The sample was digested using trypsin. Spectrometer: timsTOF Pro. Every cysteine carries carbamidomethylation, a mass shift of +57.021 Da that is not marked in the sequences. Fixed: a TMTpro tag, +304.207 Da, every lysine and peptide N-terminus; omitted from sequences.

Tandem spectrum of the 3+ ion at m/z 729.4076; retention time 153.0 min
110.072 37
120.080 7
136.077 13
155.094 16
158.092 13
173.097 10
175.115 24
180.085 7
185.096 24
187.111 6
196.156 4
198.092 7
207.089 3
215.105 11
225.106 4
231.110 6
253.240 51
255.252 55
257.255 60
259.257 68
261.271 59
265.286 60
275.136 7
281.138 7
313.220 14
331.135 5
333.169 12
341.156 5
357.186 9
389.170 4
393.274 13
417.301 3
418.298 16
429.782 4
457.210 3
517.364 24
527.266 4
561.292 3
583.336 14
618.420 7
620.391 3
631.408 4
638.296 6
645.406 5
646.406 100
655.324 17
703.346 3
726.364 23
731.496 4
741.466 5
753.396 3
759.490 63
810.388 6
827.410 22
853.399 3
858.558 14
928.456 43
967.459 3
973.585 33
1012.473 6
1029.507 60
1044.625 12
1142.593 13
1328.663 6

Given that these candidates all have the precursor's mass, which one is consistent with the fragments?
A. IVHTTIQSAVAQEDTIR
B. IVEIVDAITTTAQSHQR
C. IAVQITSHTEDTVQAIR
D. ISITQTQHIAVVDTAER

Option B, IVEIVDAITTTAQSHQR.

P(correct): 99%
Annotation:
* 110.072 = H immonium
* 158.092 = y1-NH3
* 418.298 = b1
* 517.364 = b2
* 527.266 = y4
* 638.296 = y5-NH3
* 646.406 = b3
* 655.324 = y5
* 726.364 = y6
* 731.496 = a4
* 759.490 = b4
* 810.388 = y7-NH3
* 827.410 = y7
* 858.558 = b5
* 928.456 = y8
* 973.585 = b6
* 1012.473 = y9-NH3
* 1029.507 = y9
* 1044.625 = b7
* 1142.593 = y10
* 1328.663 = y12